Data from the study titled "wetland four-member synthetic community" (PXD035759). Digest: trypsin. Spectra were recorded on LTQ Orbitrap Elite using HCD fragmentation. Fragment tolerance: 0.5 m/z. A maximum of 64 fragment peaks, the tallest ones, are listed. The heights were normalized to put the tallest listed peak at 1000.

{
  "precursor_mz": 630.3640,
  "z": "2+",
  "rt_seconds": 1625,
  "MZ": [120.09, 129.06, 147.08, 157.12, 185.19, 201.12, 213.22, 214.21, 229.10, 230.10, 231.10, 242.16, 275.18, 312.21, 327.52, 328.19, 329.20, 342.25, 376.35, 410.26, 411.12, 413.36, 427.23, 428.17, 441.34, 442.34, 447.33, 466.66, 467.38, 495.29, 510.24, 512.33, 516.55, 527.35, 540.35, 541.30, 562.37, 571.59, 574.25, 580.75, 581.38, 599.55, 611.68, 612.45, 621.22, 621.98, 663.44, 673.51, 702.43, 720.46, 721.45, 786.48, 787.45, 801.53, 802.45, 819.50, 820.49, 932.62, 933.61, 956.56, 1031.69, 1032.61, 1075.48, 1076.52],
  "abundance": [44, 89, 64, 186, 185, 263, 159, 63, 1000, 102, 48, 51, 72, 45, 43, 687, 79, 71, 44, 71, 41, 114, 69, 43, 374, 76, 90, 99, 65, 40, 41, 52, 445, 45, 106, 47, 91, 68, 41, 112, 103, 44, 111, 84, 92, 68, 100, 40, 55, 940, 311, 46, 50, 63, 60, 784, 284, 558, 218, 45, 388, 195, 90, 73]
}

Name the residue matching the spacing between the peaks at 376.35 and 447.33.
The gap is 70.98, which matches alanine (A), residue mass 71.04.

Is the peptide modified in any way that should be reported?
No modification to report.

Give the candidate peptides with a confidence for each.
VEVLVGTDATKK
Reliability: high, 99%
Other candidates: none in contention

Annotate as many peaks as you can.
129.06,y1-H2O
147.08,y1
201.12,a2
229.10,b2
275.18,y2
328.19,b3
376.35,y3
410.26,y8^2
413.36,a4
441.34,b4
442.34,b4 isotope
447.33,y4
512.33,a5
516.55,y10^2
540.35,b5
541.30,b5 isotope
562.37,y5
580.75,y11^2
621.22,prec-H2O^2
663.44,y6
702.43,y7-H2O
720.46,y7
721.45,y7 isotope
801.53,y8-H2O
819.50,y8
820.49,y8 isotope
932.62,y9
933.61,y9 isotope
1031.69,y10
1032.61,y10 isotope

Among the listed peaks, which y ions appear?
y1, y2, y3, y4, y5, y6, y7, y8, y9, y10 and y11.

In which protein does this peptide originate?
SLH domain-containing protein (Ccel_3398, B8I1Q1, Ruminiclostridium cellulolyticum), residues 202 to 213.

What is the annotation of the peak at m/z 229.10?
m/z 229.10, ion b2, the first 2 residues (VE), charge 1+.

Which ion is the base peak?
You are looking at b2 at m/z 229.10, which corresponds to the first 2 residues (VE), charge 1+.